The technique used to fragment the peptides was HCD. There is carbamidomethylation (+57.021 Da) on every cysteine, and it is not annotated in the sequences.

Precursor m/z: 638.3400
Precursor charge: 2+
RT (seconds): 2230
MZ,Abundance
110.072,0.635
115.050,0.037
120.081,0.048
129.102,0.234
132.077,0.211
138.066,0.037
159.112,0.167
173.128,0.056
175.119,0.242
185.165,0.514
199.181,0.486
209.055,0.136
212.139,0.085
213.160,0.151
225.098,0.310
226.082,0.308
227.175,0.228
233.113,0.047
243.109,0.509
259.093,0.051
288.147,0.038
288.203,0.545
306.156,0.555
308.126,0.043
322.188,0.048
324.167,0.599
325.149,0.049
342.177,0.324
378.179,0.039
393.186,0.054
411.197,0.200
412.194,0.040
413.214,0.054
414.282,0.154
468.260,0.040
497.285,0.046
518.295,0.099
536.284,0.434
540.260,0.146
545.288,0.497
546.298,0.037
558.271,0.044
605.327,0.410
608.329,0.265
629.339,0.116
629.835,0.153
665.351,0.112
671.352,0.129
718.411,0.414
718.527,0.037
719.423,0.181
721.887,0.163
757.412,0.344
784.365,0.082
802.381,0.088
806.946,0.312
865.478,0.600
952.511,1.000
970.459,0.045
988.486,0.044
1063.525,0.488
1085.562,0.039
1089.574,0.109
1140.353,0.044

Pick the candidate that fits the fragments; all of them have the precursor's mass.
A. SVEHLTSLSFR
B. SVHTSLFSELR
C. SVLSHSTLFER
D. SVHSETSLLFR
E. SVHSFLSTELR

Answer: E
Counting the matched b and y ions gives 4 for A, 7 for B, 5 for C, 8 for D and 14 for E.

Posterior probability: 0.99
Labelled peaks: 110.072: Imm-H, 120.081: Imm-F, 159.112: a2, 175.119: y1, 225.098: int(HS), 288.203: y2, 306.156: b3-H2O, 324.167: b3, 393.186: b4-H2O, 411.197: b4, 518.295: y4, 536.284: y9-H2O 2+, 540.260: b5-H2O, 545.288: y9 2+, 558.271: b5, 605.327: y5, 629.339: parent-H2O 2+, 629.835: parent-H2O 2+ iso1, 671.352: b6, 718.411: y6, 865.478: y7, 952.511: y8, 970.459: b9-H2O, 988.486: b9, 1089.574: y9